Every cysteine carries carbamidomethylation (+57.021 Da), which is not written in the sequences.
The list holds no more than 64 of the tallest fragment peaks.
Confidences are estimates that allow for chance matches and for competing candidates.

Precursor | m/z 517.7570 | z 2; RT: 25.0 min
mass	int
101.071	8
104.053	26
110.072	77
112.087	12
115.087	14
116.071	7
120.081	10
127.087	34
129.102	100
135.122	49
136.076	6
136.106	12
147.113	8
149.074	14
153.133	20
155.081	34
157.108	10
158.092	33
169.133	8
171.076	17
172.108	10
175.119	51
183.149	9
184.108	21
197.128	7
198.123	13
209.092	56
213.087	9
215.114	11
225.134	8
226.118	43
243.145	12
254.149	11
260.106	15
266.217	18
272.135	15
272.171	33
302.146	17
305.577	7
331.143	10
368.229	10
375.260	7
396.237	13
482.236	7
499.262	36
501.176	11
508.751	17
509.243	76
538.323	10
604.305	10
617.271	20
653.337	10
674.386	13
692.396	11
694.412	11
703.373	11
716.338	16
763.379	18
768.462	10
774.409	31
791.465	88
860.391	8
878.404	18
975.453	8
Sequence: RDMDVVSGR (very strong, 99%)
Modified residues: none | Chemical formula: C40H71N15O15S | Theoretical neutral mass: 1033.4975 Da | Explained intensity: 27% | Backbone bonds with an ion: 5 of 8 | Observed mass: 1033.499 Da | Peptide ends: one end was not made by the enzyme | Residues the ladder does not order: M3-V5, S7-G8
Identified fragments: 104.053 [imm(M)], 112.087 [imm(R-NH3)], 157.108 [y(1)-H2O], 158.092 [y(1)-NH3], 175.119 [y(1)], 215.114 [y(2)-NH3], 272.135 [b(2)], 302.146 [y(3)-NH3], 501.176 [b(4)-NH3], 508.751 [precursor-H2O^2+], 509.243 [precursor-NH3^2+], 617.271 [b(5)], 716.338 [b(6)], 763.379 [y(7)], 860.391 [b(8)], 878.404 [y(8)]

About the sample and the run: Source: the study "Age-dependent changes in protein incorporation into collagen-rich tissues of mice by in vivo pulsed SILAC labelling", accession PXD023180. Sample origin: Mus musculus. Recorded for this sample: treatment: pulsed SILAC heavy lysine diet. The peptides result from digestion with trypsin. Fragmentation method: HCD.